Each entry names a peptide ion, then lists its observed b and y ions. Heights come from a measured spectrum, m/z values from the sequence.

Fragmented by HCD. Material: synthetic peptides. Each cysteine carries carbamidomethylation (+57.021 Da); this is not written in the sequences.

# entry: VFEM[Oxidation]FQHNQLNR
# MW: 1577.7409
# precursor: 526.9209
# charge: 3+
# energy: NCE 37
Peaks
175.119=42% y(1); 247.144=18% b(2); 289.162=17% y(2); 376.187=6% b(3)
391.207=30% y(6)(2+); 402.246=29% y(3); 528.770=17% y(8)(2+); 530.305=25% y(4)
602.288=16% y(9)(2+); 644.347=67% y(5); 666.809=9% y(10)(2+); 740.344=14% y(11)(2+)
781.406=100% y(6); 909.465=36% y(7); 1056.533=29% y(8)

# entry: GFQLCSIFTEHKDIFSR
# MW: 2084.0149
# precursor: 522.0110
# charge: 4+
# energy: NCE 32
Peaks
175.119=8% y(1); 205.097=8% b(2); 333.156=8% b(3); 409.219=7% y(3)
427.219=4% y(10)(3+); 451.746=25% y(7)(2+); 516.267=8% y(8)(2+); 522.303=63% y(4)
566.791=28% y(9)(2+); 637.330=9% y(5); 640.325=100% y(10)(2+); 696.867=21% y(11)(2+)
740.383=40% y(12)(2+); 765.425=9% y(6); 820.398=33% y(13)(2+); 1031.527=7% y(8)

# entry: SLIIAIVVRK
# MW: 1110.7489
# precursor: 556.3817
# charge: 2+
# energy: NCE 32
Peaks
147.113=43% y(1); 201.123=77% b(2); 303.214=8% y(2); 314.207=57% b(3)
399.782=10% y(7)(2+); 402.282=9% y(3); 427.292=13% b(4); 456.324=29% y(8)(2+)
498.329=12% b(5); 501.351=22% y(4); 614.435=45% y(5); 685.472=100% y(6)
798.556=88% y(7); 911.640=33% y(8)

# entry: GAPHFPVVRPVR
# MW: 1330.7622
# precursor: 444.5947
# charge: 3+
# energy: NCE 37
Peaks
129.066=4% b(2); 175.119=16% y(1); 186.124=1% y(3)(2+); 226.119=1% b(3)
274.187=1% y(2); 313.708=1% y(5)(2+); 363.178=1% b(4); 363.243=2% y(6)(2+)
371.240=11% y(3); 411.769=72% y(7)(2+); 485.303=100% y(8)(2+); 510.246=1% b(5)
527.341=1% y(4); 553.833=31% y(9)(2+); 602.359=9% y(10)(2+); 626.410=2% y(5)
725.478=2% y(6); 822.531=20% y(7); 969.599=4% y(8)

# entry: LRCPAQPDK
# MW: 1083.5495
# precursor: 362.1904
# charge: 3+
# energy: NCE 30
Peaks
147.113=30% y(1); 180.100=11% y(3)(2+); 215.615=18% b(3)(2+); 244.129=7% y(4)(2+)
262.140=44% y(2); 264.142=9% b(4)(2+); 270.192=17% b(2); 299.660=6% b(5)(2+)
359.193=77% y(3); 363.689=1% b(6)(2+); 430.223=100% b(3); 486.240=3% y(8)(2+)
487.251=3% y(4); 527.276=1% b(4); 558.288=5% y(5); 598.313=50% b(5)
655.341=1% y(6); 726.372=5% b(6)

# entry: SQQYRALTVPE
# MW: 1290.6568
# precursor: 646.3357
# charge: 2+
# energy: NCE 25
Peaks
148.060=1% y(1); 216.098=2% b(2); 245.113=100% y(2); 344.182=3% y(3)
367.683=1% b(6)(2+); 424.225=1% b(7)(2+); 445.229=1% y(4); 474.749=3% b(8)(2+)
507.220=1% b(4); 524.283=1% b(9)(2+); 538.790=1% y(9)(2+); 558.313=1% y(5)
572.809=1% b(10)(2+); 663.321=1% b(5); 734.358=1% b(6); 785.452=1% y(7)
847.442=1% b(7); 948.490=4% b(8); 1047.558=33% b(9); 1076.573=1% y(9)

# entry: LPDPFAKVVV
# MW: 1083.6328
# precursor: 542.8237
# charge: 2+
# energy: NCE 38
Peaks
118.086=32% y(1); 211.144=41% b(2); 217.155=58% y(2); 326.171=51% b(3)
380.242=100% y(7)(2+); 434.750=6% b(8)(2+); 444.318=21% y(4); 486.282=7% y(9)(2+)
515.355=47% y(5); 570.292=9% b(5); 641.329=35% b(6); 662.424=18% y(6)
759.476=72% y(7); 769.424=40% b(7); 868.493=14% b(8); 874.503=9% y(8)

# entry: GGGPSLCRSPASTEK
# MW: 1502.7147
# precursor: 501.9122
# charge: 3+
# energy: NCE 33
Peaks
115.050=13% b(2); 147.113=12% y(1); 172.072=6% b(3); 269.124=1% b(4)
276.155=4% y(2); 316.666=2% y(6)(2+); 356.156=1% b(5); 360.182=1% y(7)(2+)
377.203=4% y(3); 393.190=1% b(8)(2+); 436.706=1% b(9)(2+); 438.233=5% y(8)(2+)
464.235=11% y(4); 469.241=1% b(6); 485.232=1% b(10)(2+); 518.248=35% y(9)(2+)
520.751=1% b(11)(2+); 535.272=4% y(5); 574.790=36% y(10)(2+); 614.791=1% b(13)(2+)
618.306=100% y(11)(2+); 632.325=10% y(6); 666.832=39% y(12)(2+); 679.312=1% b(14)(2+)
695.343=22% y(13)(2+); 719.357=3% y(7); 723.854=2% y(14)(2+); 785.372=1% b(8)
872.404=1% b(9); 875.458=1% y(8); 1035.489=1% y(9); 1040.494=1% b(11)
1148.573=1% y(10); 1235.605=1% y(11)

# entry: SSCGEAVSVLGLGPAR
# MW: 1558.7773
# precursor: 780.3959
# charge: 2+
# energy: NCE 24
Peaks
175.119=5% y(1); 246.156=1% y(2); 335.102=4% b(3); 343.209=14% y(3)
392.123=3% b(4); 400.230=50% y(4); 513.314=12% y(5); 521.166=12% b(5)
570.336=57% y(6); 592.203=17% b(6); 683.420=51% y(7); 691.272=24% b(7)
693.364=13% y(14)(2+); 778.304=4% b(8); 782.488=21% y(8); 869.520=100% y(9)
877.372=5% b(9); 968.589=39% y(10); 990.456=7% b(10); 1039.626=35% y(11)
1047.478=3% b(11); 1160.562=8% b(12); 1168.668=7% y(12); 1217.583=3% b(13)
1225.690=19% y(13); 1385.721=2% y(14)

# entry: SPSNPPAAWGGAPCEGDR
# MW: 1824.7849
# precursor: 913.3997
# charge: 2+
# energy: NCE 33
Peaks
175.119=5% y(1); 185.092=6% b(2); 272.124=3% b(3); 347.167=4% y(3)
386.167=13% b(4); 476.210=1% y(4); 483.220=3% b(5); 580.273=1% b(6)
588.249=1% y(11)(2+); 636.241=1% y(5); 651.310=1% b(7); 672.294=7% y(13)(2+)
720.820=100% y(14)(2+); 722.347=3% b(8); 733.293=16% y(6); 777.841=1% y(15)(2+)
804.331=3% y(7); 861.352=6% y(8); 869.884=1% y(17)(2+); 908.426=2% b(9)
918.373=25% y(9); 965.448=1% b(10); 1093.506=1% b(12); 1104.453=22% y(10)
1175.490=12% y(11); 1246.527=5% y(12); 1343.580=24% y(13); 1440.632=22% y(14)
1554.675=1% y(15); 1641.707=1% y(16)

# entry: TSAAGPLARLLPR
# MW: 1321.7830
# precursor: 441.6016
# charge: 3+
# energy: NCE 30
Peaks
175.119=5% y(1); 189.087=11% b(2); 260.124=2% b(3); 272.172=3% y(2)
331.161=1% b(4); 363.243=1% y(6)(2+); 385.256=1% y(3); 419.785=1% y(7)(2+)
468.311=9% y(8)(2+); 496.822=37% y(9)(2+); 498.340=2% y(4); 532.340=66% y(10)(2+)
567.859=100% y(11)(2+); 611.375=42% y(12)(2+)

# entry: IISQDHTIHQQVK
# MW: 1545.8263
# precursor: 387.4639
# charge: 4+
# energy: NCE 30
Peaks
147.113=13% y(1); 227.175=7% b(2); 246.181=4% y(2); 320.182=8% y(5)(2+)
374.240=5% y(3); 411.883=2% y(10)(3+); 427.248=3% y(7)(2+); 440.893=74% y(11)(3+)
478.588=12% y(12)(3+); 495.778=18% y(8)(2+); 502.298=9% y(4); 523.275=3% b(9)(2+)
553.291=34% y(9)(2+); 617.320=15% y(10)(2+); 639.357=14% y(5); 660.836=100% y(11)(2+)
752.441=8% y(6); 853.489=11% y(7); 990.548=2% y(8)

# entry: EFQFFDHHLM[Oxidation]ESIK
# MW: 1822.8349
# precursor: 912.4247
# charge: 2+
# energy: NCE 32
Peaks
147.113=100% y(1); 347.229=65% y(3); 405.177=77% b(3); 476.271=53% y(4)
552.245=32% b(4); 623.307=46% y(5); 736.391=28% y(6); 951.400=35% b(7)
1125.536=38% y(9); 1201.542=37% b(9); 1272.604=30% y(10)

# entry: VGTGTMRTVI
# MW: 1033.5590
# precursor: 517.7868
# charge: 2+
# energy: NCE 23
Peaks
132.102=48% y(1); 157.097=40% b(2); 231.170=14% y(2); 258.145=33% b(3)
315.166=8% b(4); 332.218=3% y(3); 360.707=3% y(6)(2+); 389.218=5% y(7)(2+)
402.705=25% b(8)(2+); 416.214=5% b(5); 439.742=50% y(8)(2+); 452.239=68% b(9)(2+)
468.253=14% y(9)(2+); 488.319=27% y(4); 547.254=5% b(6); 619.360=59% y(5)
703.356=16% b(7); 720.407=48% y(6); 777.429=94% y(7); 804.403=49% b(8)
878.476=60% y(8); 903.472=49% b(9); 935.498=100% y(9)